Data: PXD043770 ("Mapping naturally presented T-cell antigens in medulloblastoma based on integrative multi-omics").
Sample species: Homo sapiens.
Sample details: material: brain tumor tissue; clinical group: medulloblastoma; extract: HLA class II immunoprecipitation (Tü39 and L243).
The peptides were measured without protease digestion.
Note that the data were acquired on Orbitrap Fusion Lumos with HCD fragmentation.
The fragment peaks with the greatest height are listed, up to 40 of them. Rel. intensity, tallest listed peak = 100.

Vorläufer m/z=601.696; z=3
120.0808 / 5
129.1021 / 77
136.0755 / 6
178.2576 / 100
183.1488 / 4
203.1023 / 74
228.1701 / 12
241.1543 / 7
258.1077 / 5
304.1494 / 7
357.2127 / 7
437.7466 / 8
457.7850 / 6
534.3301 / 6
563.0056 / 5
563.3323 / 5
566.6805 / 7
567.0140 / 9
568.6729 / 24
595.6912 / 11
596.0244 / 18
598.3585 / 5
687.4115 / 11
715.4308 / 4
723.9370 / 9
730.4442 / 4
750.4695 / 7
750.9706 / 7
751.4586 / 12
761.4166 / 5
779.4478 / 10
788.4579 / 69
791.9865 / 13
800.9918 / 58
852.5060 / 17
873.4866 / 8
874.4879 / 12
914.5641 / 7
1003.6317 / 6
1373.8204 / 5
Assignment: VKEQIYKLAKKGLTPS
Confidence: 99%
Calculated monoisotopic mass: 1802.0666 Da
Share of listed intensity explained: 57%
Cleavages seen: 9 of 15
Source protein: Small ribosomal subunit protein uS15 (RPS13, P62277)
Position in protein: 33-48
Organism: Homo sapiens
Observed mass: 1802.066 Da
Stretches of unproven order: Q4-I5, L8-A9, K10-L13, P15-S16
Peak identities: y2 203.10, y3 304.15, y7 730.44, y9 914.56, y9^2 457.79, y13^2 723.94, y14^2 788.46, y15^2 852.51, y15^3 568.67, b2 228.17, b3 357.21, b5 598.36, b6 761.42, b13^2 750.47, b14^2 800.99, y14-H2O^2 779.45, b14-H2O^2 791.99, prec-H2O^3 595.69, prec-NH3^3 596.02, int EQ 258.11, Y immonium 136.08, b13^2 M+1 750.97